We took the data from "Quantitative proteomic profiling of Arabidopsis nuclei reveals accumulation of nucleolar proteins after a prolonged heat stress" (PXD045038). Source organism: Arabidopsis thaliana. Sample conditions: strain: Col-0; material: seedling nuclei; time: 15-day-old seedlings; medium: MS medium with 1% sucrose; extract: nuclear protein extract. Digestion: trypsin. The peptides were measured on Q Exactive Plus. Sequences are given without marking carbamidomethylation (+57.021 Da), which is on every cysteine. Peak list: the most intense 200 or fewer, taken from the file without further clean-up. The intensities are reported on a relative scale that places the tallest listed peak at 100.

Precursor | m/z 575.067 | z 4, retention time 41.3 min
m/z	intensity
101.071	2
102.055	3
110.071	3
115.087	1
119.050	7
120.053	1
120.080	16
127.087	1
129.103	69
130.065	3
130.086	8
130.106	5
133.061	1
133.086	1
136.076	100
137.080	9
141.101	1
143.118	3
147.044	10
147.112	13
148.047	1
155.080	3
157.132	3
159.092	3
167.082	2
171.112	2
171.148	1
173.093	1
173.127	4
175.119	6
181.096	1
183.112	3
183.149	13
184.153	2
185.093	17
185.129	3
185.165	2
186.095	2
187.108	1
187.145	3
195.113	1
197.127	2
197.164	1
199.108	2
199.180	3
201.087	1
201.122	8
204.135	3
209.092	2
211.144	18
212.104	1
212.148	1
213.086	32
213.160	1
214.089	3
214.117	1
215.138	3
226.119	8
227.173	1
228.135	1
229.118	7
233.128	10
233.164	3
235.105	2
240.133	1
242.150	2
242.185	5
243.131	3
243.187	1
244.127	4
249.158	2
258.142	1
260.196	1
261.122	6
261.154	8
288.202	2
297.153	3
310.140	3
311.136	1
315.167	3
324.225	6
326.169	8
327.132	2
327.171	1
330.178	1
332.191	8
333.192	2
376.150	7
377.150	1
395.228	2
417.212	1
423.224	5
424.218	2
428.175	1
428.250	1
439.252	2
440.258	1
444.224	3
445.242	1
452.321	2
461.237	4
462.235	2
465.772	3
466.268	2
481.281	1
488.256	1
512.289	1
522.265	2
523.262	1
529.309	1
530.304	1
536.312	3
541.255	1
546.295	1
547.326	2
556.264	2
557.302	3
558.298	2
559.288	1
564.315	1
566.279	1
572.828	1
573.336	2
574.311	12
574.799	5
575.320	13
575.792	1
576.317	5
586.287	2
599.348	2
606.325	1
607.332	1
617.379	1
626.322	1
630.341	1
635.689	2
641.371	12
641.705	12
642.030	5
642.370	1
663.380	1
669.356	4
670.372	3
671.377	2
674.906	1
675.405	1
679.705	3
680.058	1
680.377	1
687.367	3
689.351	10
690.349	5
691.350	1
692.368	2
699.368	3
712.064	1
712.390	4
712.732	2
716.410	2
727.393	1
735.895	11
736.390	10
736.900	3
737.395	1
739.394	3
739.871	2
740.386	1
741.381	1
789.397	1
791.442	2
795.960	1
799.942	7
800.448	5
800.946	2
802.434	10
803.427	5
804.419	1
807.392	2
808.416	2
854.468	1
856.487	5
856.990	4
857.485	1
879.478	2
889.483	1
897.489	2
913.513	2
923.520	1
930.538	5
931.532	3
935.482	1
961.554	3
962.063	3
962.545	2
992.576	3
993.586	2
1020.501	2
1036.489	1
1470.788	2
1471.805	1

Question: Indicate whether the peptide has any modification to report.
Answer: Negative.

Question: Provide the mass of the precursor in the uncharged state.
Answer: The value is 2296.239 Da, the product of (m/z − 1.00728) and 4.

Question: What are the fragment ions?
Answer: y1 (147.112), y2 (261.154), y3 (332.191), y4 (461.237), y6 (689.351), y7 (802.434), y8 (930.538), y8(2+) (465.772), y10(2+) (572.828), y11(2+) (630.341), y12(2+) (687.367), y13 (1470.788), y13(2+) (735.895), y14(2+) (799.942), y15(2+) (856.487), y17(2+) (961.554), y17(3+) (641.371), y17(4+) (481.281), y19(3+) (712.064), b2 (261.122), b3 (376.150), b5 (586.287), b6 (699.368), b18(3+) (679.705), y1-H2O (129.103), y1-NH3 (130.086), y2-NH3 (244.127), y3-NH3 (315.167), y5-NH3 (557.302), y8-NH3 (913.513), y10-NH3(2+) (564.315), y13-NH3(2+) (727.393), y14-NH3(2+) (791.442), b13-H2O(2+) (739.394), b14-H2O(2+) (795.960), a2 (233.128), a6 (671.377), int EA-CO (173.093), int PL-CO (183.149), int PD-CO (185.093), int TI-CO (187.145), int TI-H2O (197.127), int LI-CO (199.180), int EA (201.087), int LD-CO (201.122), int PL (211.144), int PN (212.104), int PD (213.086), int TI (215.138), int LI (227.173), int LD (229.118), int IK (242.185), int PDP (310.140), int DPL (326.169), int PND (327.132), int PDPL (423.224), int PNDT (428.175), int PLIK (452.321), int PDPLI (536.312), int PNDTIK (669.356), imm. E (102.055), imm. Y (136.076), y1-H2O+i (130.106), imm. Y+i (137.080), int PL-CO+i (184.153), int PD-CO+i (186.095), int PL+i (212.148), int PD+i (214.089), int IK+i (243.187), int DPL+i (327.171), y3+i (333.192), b3+i (377.150), y17(3+)+i (641.705), y6+i (690.349), y6+2i (691.350), y13(2+)+i (736.390), y14(2+)+i (800.448), y14(2+)+2i (800.946), y15(2+)+i (856.990), y15(2+)+2i (857.485), y17(2+)+i (962.063)

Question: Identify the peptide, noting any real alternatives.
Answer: YPDPLIKPNDTIKLDLEANK
Confidence: very strong